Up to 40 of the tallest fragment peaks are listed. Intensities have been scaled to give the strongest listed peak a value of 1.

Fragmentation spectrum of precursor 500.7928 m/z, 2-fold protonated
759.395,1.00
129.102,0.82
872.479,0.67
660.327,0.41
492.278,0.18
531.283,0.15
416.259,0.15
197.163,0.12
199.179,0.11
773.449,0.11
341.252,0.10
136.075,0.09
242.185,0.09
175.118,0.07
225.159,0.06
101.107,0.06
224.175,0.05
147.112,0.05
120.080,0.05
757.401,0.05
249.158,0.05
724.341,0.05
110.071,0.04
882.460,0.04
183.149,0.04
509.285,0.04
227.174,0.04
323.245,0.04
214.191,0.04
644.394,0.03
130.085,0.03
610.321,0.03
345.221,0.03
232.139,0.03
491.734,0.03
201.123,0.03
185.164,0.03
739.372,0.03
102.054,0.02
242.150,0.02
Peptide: KLVEDALGR
How sure: firm
Modified residues: none | Molecular formula: C43H77N13O14 | Mass error: -0.2 ppm | Protein: Rho guanine nucleotide exchange factor 37 (ARHGEF37, A1IGU5) | Protein positions: 458-466 | Protein's organism: Homo sapiens | Order not shown by the fragments: none
Peak labels: 101.107 a1, 102.054 immonium E, 175.118 y1, 214.191 a2, 224.175 b2-H2O, 225.159 b2-NH3, 232.139 y2, 242.150 internal ALG, 242.185 b2, 323.245 b3-H2O, 341.252 b3, 345.221 y3, 416.259 y4, 492.278 parent-NH3++, 531.283 y5, 660.327 y6, 759.395 y7, 872.479 y8

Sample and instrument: This one is from Homo sapiens. Proteins were proteolysed with trypsin. Fragmentation type: HCD.